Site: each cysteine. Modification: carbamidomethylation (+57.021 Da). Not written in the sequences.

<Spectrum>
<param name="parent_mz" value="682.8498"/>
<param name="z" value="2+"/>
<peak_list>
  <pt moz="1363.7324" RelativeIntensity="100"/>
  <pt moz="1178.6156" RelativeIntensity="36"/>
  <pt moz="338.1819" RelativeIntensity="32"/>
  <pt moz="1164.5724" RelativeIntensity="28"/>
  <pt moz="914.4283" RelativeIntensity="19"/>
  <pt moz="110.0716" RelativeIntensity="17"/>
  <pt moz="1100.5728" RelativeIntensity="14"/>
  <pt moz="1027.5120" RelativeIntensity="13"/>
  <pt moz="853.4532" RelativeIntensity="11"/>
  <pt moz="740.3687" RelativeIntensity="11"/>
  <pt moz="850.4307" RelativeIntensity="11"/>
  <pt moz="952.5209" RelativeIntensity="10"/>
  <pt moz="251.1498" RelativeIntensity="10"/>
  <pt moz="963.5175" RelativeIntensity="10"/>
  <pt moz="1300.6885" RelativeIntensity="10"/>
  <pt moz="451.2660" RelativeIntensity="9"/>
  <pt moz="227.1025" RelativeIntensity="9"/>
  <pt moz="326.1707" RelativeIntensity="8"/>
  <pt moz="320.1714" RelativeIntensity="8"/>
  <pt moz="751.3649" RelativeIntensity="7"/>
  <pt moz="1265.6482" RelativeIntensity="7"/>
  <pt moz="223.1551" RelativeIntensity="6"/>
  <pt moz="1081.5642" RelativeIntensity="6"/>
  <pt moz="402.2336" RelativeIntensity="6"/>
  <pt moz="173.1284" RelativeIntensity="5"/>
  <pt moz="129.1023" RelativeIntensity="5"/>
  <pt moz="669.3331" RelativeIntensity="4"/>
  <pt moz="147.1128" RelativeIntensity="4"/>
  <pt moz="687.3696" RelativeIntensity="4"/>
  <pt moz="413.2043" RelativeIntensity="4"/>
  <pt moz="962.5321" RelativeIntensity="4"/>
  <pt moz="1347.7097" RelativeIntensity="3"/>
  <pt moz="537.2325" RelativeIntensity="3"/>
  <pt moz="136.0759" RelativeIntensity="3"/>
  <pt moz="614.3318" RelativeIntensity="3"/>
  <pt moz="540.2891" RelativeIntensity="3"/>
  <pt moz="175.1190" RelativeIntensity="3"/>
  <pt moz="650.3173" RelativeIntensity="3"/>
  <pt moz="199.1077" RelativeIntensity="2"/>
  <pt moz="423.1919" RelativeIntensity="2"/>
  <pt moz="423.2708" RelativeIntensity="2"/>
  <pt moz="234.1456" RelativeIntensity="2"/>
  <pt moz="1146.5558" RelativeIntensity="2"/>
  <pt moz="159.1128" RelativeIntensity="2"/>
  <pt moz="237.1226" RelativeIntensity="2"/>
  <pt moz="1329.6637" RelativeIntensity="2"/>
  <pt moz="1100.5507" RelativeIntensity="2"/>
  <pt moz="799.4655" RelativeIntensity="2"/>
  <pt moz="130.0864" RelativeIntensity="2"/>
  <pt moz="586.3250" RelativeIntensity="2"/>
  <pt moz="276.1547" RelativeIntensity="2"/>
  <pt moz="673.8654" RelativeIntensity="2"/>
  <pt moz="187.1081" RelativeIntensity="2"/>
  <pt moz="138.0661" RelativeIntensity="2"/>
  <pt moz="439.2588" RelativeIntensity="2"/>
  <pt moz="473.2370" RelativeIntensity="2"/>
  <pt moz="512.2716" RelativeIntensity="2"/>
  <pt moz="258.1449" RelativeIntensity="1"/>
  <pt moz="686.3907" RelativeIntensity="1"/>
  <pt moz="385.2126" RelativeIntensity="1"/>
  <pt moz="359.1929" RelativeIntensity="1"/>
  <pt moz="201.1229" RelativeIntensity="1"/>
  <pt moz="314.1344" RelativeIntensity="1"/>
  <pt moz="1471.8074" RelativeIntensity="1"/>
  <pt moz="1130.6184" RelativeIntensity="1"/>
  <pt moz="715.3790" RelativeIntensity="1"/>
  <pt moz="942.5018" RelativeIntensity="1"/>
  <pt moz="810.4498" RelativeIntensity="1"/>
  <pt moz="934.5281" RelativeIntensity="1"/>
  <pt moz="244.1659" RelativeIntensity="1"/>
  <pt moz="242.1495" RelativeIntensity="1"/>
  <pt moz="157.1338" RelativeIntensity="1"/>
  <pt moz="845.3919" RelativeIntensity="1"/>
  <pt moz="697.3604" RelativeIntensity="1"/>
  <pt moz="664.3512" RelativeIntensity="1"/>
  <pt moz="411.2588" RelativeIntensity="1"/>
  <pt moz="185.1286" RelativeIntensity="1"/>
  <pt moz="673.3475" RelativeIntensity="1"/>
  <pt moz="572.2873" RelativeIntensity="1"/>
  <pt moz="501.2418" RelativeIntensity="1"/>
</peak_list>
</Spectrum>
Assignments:
* 110.07 = imm. H
* 129.10 = y1-H2O
* 130.09 = y1-NH3
* 136.08 = imm. Y
* 147.11 = y1
* 173.13 = a2
* 201.12 = b2
* 258.14 = y2-H2O
* 276.15 = y2
* 320.17 = b3-H2O
* 338.18 = b3
* 359.19 = y3-CH4SO
* 423.19 = y3
* 423.27 = a4
* 451.27 = b4
* 473.24 = y4-CH4SO
* 537.23 = y4
* 614.33 = b5
* 650.32 = y5
* 687.37 = y6-CH4SO
* 697.36 = b6-H2O
* 715.38 = b6
* 751.36 = y6
* 810.45 = b7-H2O
* 850.43 = y7-CH4SO
* 914.43 = y7
* 942.50 = b8
* 963.52 = y8-CH4SO
* 1027.51 = y8
* 1100.57 = y9-CH4SO
* 1146.56 = y9-H2O
* 1164.57 = y9
Peptide candidates:
- SLHLYTLNM[Oxidation]EK (99%)
Formula: C60H97N15O19S
Monoisotopic mass: 1363.6806 Da
Mass error: +3.3 ppm
Share of listed intensity explained: 43%
Cleavages seen: 9 of 10
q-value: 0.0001
Neutral mass: 1363.685 Da
Order taken from the database: S1-L2

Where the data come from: The sample was obtained from Arabidopsis thaliana. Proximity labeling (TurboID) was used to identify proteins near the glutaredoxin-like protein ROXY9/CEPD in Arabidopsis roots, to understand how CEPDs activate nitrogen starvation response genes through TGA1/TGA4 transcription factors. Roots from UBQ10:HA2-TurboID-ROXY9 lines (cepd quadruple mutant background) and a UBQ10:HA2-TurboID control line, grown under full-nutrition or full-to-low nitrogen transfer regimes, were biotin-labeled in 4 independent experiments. Conditions of this sample: strain: Col-0; material: root; treatment: biotin 150 µM, 1 h; extract: streptavidin pull-down of biotinylated proteins. Proteins were subjected to digestion with trypsin. The experiment used Q Exactive HF as its mass spectrometer. Multiply charged fragments may be listed at their singly charged m/z, since the data were charge-deconvoluted.